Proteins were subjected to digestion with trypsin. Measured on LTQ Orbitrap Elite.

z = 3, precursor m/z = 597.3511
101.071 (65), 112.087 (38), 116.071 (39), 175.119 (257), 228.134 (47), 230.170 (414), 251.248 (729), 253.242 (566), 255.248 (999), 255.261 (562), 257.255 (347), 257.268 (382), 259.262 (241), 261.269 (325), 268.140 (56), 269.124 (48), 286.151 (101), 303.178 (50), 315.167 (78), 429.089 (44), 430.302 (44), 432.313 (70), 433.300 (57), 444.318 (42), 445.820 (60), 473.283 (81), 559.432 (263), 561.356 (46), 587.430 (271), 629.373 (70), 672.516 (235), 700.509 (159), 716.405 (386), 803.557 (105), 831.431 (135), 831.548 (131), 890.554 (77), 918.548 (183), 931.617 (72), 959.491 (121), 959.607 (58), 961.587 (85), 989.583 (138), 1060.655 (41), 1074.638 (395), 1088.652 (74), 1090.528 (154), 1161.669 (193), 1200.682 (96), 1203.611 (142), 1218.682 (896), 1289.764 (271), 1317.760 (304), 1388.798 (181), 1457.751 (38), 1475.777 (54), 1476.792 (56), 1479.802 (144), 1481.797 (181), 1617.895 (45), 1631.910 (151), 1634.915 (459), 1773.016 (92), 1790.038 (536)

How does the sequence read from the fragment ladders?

Precursor: m/z 597.3511; charge: 3+; neutral mass: 1789.031 Da.

Beginning at water plus a proton (19.018), read the y ions from the C-terminus:
y1 175.119: +156.101 = R
y2 303.178: +128.059 = Q
y4 473.283: +170.105 = possibly A + V, or G + L/I
y ion 629.373: +156.090 = possibly R, or G + V
y ion 716.405: +87.032 = S
y ion 831.431: +115.026 = D
y ion 959.491: +128.060 = Q
y ion 1090.528: +131.037 = M
y ion 1203.611: +113.083 = L/I
From the end of the y ladder to the whole peptide (MH+): 586.43 = K(+229.16) with the terminal +229.16

b series | from N-terminus | start H+ (1.007):
b1 587.430: +586.423 = K(+229.16) with the terminal +229.16
b2 700.509: +113.079 = L/I
b3 831.548: +131.039 = M
b4 959.607: +128.059 = Q
b5 1074.638: +115.031 = D
b6 1161.669: +87.031 = S
b7 1218.682: +57.013 = G
b8 1317.760: +99.078 = V
b9 1388.798: +71.038 = A
Taking water and the last b ion from MH+ leaves 383.23 = a gap, not read here

Between the cleavages of b 1388.798 and y 303.178, by the precursor mass: 99.07 = V

Answer: the peptide is (+229.16)-K(+229.16)LMQDSGVAVQR, with calculated mass 1789.029 Da. Note that the steps do not separate L from I.

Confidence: 0.99
Identified fragments: 175.12 y1, 303.18 y2, 473.28 y4, 629.37 y6, 716.41 y7, 831.43 y8, 959.49 y9, 1090.53 y10, 1203.61 y11, 587.43 b1, 700.51 b2, 831.55 b3, 959.61 b4, 1074.64 b5, 1161.67 b6, 1218.68 b7, 1317.76 b8, 1388.80 b9, 286.15 y2-NH3, 1200.68 b7-H2O, 559.43 a1, 672.52 a2, 803.56 a3, 931.62 a4, 1289.76 a8, 1790.04 precursor, 228.13 int. GVA, 315.17 int. SGVA, 101.07 imm(Q), 112.09 imm(R-NH3), 230.17 tag ion
Apparently also in the isolation window: (+229.16)-K(+229.16)AMEAVAAQGK(+229.16) (3+, m/z 597.70): 433.30 y2, 561.36 y3, 918.55 b4, 989.58 b5, 1088.65 b6